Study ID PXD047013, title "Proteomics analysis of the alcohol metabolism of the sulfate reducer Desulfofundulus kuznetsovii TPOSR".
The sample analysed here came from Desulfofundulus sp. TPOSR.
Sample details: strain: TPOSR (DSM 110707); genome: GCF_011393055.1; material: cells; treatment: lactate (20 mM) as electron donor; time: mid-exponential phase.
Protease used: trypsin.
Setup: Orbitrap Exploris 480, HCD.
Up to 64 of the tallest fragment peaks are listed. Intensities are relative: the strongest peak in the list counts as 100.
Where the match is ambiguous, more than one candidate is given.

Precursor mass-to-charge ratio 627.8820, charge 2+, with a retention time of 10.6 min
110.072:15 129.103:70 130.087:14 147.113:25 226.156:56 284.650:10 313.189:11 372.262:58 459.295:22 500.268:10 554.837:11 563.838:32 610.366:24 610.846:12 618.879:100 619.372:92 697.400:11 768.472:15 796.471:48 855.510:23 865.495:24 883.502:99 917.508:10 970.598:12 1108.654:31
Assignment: QRVLEAVSPKK - very high
Elemental formula: C55H99N17O16
Theoretical neutral mass: 1253.7456 Da
Error: +3.1 ppm
Bond coverage: 5 of 10
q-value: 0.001
Observed mass: 1253.749 Da
What each peak is: [(129.103, "y1-H2O+"), (130.087, "y1-NH3+"), (147.113, "y1+"), (226.156, "internal PK"), (313.189, "internal SPK"), (372.262, "y3+"), (459.295, "y4+"), (618.879, "p-H2O++"), (619.372, "p-NH3++"), (697.400, "b6+"), (768.472, "a7+"), (796.471, "b7+"), (855.510, "a8+"), (865.495, "b8-H2O+"), (883.502, "b8+"), (970.598, "y9+"), (1108.654, "b10+")]